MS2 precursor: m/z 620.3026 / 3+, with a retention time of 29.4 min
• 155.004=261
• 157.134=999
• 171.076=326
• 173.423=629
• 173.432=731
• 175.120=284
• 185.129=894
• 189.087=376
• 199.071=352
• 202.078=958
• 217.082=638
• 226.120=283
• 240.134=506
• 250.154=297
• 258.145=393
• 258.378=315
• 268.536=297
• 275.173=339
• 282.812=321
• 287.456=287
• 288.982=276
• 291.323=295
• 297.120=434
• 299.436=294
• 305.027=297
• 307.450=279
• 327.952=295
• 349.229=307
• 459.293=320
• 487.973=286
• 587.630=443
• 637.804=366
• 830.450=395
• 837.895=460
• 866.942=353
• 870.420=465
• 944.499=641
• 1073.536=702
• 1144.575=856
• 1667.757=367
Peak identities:
mz,ion
275.173,y2
459.293,y4
830.450,y7
944.499,y8
1073.536,y9
1144.575,y10
837.895,y15^2+
185.129,b2
258.145,y2-NH3
157.134,a2
Putative peptide: LASEENAAENYHAAIQK 90%
Mass error: +0.1 ppm
Share of listed intensity explained: 34%
Bond coverage: 7 of 16
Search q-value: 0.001
Measured neutral mass: 1857.886 Da

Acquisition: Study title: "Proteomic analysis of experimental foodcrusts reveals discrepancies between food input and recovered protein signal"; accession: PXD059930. The protein sample was treated with trypsin for digestion. Acquisition: HCD on Orbitrap Fusion.